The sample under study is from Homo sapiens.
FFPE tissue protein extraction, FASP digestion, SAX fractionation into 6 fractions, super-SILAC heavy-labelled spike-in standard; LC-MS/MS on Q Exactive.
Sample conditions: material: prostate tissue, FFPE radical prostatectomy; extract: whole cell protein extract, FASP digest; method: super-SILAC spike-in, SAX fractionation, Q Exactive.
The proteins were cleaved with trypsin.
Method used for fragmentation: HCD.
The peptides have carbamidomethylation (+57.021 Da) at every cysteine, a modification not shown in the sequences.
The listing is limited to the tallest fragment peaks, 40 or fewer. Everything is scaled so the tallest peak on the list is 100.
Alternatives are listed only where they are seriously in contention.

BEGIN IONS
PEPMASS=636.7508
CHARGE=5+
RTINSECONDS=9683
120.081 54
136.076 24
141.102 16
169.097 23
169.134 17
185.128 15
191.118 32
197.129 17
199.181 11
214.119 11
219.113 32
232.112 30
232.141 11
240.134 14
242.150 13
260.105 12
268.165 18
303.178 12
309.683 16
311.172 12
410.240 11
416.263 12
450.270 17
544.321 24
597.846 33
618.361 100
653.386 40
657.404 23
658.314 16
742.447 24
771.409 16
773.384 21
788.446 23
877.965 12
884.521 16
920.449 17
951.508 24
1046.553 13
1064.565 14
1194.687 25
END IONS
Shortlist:
1) AFLADPSAFVAAAPVAAATTAAPAAAAAPAKVEAK (prob. 60%)
Observed mass: 3178.718 Da
Labelled peaks: 742.447 y_7; 884.521 y_9; 1194.687 y_13; 597.846 y_13(2+); 219.113 b_2; 773.384 b_8; 920.449 b_9; 191.118 a_2; 214.119 internal AAA; 240.134 internal AAP; 242.150 internal VAA; 268.165 internal APV; 311.172 internal AAAP; 410.240 internal PVAAA; 120.081 immonium F